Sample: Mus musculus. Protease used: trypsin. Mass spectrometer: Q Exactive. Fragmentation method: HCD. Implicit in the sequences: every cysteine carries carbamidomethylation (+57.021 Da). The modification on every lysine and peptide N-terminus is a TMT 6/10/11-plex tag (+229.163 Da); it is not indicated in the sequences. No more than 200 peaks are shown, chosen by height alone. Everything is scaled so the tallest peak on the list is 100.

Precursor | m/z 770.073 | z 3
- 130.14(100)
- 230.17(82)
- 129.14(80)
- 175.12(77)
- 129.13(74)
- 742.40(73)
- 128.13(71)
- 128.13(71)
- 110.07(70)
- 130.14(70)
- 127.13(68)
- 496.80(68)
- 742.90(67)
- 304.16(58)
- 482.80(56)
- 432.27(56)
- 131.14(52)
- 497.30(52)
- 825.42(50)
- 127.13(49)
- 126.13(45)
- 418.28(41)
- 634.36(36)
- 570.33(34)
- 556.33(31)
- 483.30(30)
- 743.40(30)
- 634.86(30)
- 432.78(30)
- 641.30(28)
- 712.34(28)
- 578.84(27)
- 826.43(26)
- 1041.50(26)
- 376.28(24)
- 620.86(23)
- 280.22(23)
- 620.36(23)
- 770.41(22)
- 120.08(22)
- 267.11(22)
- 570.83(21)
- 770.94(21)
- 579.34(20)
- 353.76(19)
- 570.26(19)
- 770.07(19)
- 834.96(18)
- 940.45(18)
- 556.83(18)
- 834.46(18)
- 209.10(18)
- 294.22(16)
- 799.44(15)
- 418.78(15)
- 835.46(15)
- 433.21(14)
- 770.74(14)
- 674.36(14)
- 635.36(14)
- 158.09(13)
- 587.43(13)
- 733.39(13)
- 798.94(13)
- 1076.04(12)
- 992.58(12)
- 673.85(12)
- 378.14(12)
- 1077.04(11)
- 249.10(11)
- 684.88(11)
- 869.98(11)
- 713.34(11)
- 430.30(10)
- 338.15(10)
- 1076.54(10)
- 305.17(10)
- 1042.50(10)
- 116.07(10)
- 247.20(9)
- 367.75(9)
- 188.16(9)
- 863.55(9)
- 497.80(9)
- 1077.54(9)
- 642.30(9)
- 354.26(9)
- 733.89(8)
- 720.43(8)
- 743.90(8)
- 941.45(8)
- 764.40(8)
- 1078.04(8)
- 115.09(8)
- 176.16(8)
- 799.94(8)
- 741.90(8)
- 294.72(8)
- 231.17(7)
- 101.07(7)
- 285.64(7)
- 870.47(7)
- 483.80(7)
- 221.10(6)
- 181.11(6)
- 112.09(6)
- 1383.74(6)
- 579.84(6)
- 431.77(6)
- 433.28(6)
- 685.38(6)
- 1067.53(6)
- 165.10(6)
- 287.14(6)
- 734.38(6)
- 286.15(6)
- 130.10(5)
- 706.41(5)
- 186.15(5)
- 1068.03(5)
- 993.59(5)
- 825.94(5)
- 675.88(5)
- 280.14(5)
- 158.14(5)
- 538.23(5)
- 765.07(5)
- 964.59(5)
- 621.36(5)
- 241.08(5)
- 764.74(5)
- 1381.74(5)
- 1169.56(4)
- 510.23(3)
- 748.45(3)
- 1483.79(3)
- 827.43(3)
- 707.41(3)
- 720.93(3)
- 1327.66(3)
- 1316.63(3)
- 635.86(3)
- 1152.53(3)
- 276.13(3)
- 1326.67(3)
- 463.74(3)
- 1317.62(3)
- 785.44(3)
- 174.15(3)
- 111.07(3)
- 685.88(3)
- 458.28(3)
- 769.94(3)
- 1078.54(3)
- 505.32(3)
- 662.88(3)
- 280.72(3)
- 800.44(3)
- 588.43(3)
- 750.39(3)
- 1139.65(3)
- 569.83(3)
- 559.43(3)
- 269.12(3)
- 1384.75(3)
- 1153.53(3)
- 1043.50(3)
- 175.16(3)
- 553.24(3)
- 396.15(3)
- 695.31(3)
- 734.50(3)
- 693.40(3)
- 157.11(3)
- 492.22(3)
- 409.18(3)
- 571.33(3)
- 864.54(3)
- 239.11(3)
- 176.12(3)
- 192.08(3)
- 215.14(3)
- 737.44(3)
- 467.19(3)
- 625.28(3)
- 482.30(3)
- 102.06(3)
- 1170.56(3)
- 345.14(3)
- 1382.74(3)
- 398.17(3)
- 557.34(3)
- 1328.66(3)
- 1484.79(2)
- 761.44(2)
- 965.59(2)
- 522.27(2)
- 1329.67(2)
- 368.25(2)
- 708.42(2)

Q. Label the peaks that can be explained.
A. 175.12 y1, 304.16 y2, 433.21 y3, 570.26 y4, 285.64 y4²⁺, 641.30 y5, 712.34 y6, 825.42 y7, 940.45 y8, 1041.50 y9, 1169.56 y10, 1316.63 y11, 587.43 b1, 294.22 b1²⁺, 734.50 b2, 367.75 b2²⁺, 863.55 b3, 432.27 b3²⁺, 992.58 b4, 496.80 b4²⁺, 1139.65 b5, 570.33 b5²⁺, 634.36 b6²⁺, 684.88 b7²⁺, 1483.79 b8, 742.40 b8²⁺, 798.94 b9²⁺, 834.46 b10²⁺, 869.98 b11²⁺, 157.11 y1-H2O, 158.09 y1-NH3, 286.15 y2-H2O, 287.14 y2-NH3, 553.24 y4-NH3, 695.31 y6-NH3, 1152.53 y10-NH3, 675.88 b7-H2O²⁺, 733.39 b8-H2O²⁺, 825.94 b10-NH3²⁺, 559.43 a1, 964.59 a4, 764.40 p-NH3³⁺, 770.07 p³⁺, 181.11 internal-AH-CO, 209.10 internal-AH, 239.11 internal-HE-CO, 249.10 internal-HE-H2O, 267.11 internal-HE, 276.13 internal-FQ, 280.14 internal-AAH, 338.15 internal-AHE, 345.14 internal-QTD, 378.14 internal-HEE-H2O, 396.15 internal-HEE, 409.18 internal-AAHE, 467.19 internal-AHEE, 101.07 imm. Q, 102.06 imm. E, 110.07 imm. H, 112.09 imm. R-NH3, 120.08 imm. F, 230.17 tag ion, 126.13 reporter ion, 127.13 reporter ion, 127.13 reporter ion, 128.13 reporter ion, 128.13 reporter ion, 129.13 reporter ion, 129.14 reporter ion, 130.14 reporter ion, 130.14 reporter ion, 131.14 reporter ion, 111.07 imm. H iso1, 176.12 y1 iso1, 231.17 tag ion iso1, 294.72 b1²⁺ iso1, 305.17 y2 iso1, 368.25 b2²⁺ iso1, 432.78 b3²⁺ iso1, 433.28 b3²⁺ iso2, 497.30 b4²⁺ iso1, 497.80 b4²⁺ iso2, 570.83 b5²⁺ iso1, 571.33 b5²⁺ iso2, 588.43 b1 iso1, 634.86 b6²⁺ iso1, 635.36 b6²⁺ iso2, 635.86 b6²⁺ iso3, 642.30 y5 iso1, 685.38 b7²⁺ iso1, 685.88 b7²⁺ iso2, 713.34 y6 iso1, 742.90 b8²⁺ iso1, 743.40 b8²⁺ iso2, 743.90 b8²⁺ iso3, 764.74 p-NH3³⁺ iso1, 765.07 p-NH3³⁺ iso2, 770.41 p³⁺ iso1, 770.74 p³⁺ iso2, 799.44 b9²⁺ iso1, 799.94 b9²⁺ iso2, 800.44 b9²⁺ iso3, 826.43 y7 iso1, 827.43 y7 iso2, 834.96 b10²⁺ iso1, 835.46 b10²⁺ iso2, 864.54 b3 iso1, 870.47 b11²⁺ iso1, 941.45 y8 iso1, 965.59 a4 iso1, 993.59 b4 iso1, 1042.50 y9 iso1, 1043.50 y9 iso2, 1153.53 y10-NH3 iso1, 1170.56 y10 iso1, 1317.62 y11 iso1, 1484.79 b8 iso1

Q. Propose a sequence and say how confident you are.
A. KFEEFQTDLAAHEER
Estimated probability: 0.99
Close rivals: none

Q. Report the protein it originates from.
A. Spectrin alpha chain, non-erythrocytic 1 (Sptan1, P16546), residues 190 to 204.

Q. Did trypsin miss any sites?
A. Yes: after K1 (1 in all).

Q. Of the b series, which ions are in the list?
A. b1, b2, b3, b4, b5, b6, b7, b8, b9, b10 and b11.